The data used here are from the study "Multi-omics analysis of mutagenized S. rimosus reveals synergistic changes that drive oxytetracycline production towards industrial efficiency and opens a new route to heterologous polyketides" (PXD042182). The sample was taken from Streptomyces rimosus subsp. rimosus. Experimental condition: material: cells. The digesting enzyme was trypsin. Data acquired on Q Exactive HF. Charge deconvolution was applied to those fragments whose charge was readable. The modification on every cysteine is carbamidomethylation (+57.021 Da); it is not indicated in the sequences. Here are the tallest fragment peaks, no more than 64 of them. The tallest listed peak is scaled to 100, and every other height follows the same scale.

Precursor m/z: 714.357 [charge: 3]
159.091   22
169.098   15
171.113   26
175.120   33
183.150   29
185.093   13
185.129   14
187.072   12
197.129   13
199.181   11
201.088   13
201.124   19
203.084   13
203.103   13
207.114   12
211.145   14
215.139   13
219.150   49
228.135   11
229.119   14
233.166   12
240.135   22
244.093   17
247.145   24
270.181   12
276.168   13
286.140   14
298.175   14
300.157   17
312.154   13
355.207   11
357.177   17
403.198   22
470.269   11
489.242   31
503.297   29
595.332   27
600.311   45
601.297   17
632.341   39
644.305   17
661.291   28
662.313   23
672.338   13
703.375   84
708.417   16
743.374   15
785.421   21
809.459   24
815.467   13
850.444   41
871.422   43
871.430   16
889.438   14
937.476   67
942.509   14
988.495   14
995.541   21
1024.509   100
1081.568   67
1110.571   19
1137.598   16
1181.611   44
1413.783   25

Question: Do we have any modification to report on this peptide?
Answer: None.

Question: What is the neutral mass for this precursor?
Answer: (m/z − 1.00728) × 3 = 2140.049 Da.

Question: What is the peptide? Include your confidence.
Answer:
  TTINTMVDQLSSFAEQVTR | 0.99

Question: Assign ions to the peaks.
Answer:
- 175.120: y1
- 185.093: b2-H2O
- 203.103: b2
- 276.168: y2
- 298.175: b3-H2O
- 357.177: DQL internal
- 503.297: y4
- 632.341: y5
- 644.305: b6-H2O
- 662.313: b6
- 703.375: y6
- 743.374: b7-H2O
- 850.444: y7
- 937.476: y8
- 1024.509: y9
- 1137.598: y10

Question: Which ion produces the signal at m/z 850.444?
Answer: The signal at m/z 850.444 corresponds to y7, namely the last 7 residues (FAEQVTR), charge 1+.

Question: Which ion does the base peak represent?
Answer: Identity of m/z 1024.509: y9 - the last 9 residues (SSFAEQVTR), charge 1+.

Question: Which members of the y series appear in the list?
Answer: y1, y2, y4, y5, y6, y7, y8, y9 and y10.